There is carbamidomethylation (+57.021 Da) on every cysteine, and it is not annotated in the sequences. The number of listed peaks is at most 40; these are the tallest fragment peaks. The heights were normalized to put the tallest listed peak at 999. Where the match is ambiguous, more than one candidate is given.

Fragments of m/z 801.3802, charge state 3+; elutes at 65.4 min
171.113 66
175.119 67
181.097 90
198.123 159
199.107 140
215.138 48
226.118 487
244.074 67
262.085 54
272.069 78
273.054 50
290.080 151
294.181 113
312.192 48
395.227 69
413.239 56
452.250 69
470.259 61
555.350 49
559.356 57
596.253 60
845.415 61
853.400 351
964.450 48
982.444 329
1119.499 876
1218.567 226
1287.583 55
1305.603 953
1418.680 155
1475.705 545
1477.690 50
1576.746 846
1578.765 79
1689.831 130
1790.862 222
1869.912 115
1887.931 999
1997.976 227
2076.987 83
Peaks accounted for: {"596.253": "y5", "853.400": "y7", "982.444": "y8", "1119.499": "y9", "1218.567": "y10", "1305.603": "y11", "1418.680": "y12", "1475.705": "y13", "1576.746": "y14", "1689.831": "y15", "845.415": "y15²⁺", "1887.931": "y17", "290.080": "b2", "1287.583": "y11-H2O", "1869.912": "y17-H2O", "1997.976": "y18-H2O", "272.069": "b2-H2O", "262.085": "a2", "171.113": "internal GI", "181.097": "internal PT-H2O", "198.123": "internal PQ-CO", "199.107": "internal PT", "215.138": "internal TI", "226.118": "internal PQ", "294.181": "internal PTI-H2O", "312.192": "internal PTI", "413.239": "internal PTIT", "470.259": "internal PTITG"}
Assignment: ECPQPTITGISVHETRPTSEY
Chance of being right: 99%
Calculated mass: 2401.1220 Da
Bond coverage: 12 of 20
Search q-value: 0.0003
Precursor neutral mass: 2401.119 Da

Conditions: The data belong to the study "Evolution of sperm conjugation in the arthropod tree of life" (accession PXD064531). The sample: organism: Cuerna striata; material: spermatostyles (pooled from several males); extract: SDS-PAGE gel slice, in-gel tryptic digest; fraction: gel slice 4. Peptides were generated by digestion with trypsin. Which instrument? Orbitrap Fusion Lumos.